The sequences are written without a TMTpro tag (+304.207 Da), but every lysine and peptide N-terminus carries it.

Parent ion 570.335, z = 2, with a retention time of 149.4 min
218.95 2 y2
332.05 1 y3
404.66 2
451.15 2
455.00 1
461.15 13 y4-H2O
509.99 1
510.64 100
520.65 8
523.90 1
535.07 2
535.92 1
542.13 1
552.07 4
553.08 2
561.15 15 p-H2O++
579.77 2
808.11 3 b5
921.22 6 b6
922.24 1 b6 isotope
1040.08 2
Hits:
#1 EAVGFLVT (more likely than not)
Neutral mass: 1138.655 Da

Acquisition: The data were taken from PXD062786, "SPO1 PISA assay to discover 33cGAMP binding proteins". The sample was obtained from Bacillus phage SPO1. Sample details: material: phage-infected cell lysate; extract: soluble protein after heat treatment (PISA); multiplexed conditions: buffer control, 3′3′-cGAMP 200 µM, 3′3′-cGG 200 µM; heat gradient 48–58 °C. Protein cleavage by trypsin. The mass spectrometer used was Orbitrap Eclipse, with CID as the fragmentation method. Low-resolution MS/MS; allow 0.5 m/z on fragment masses.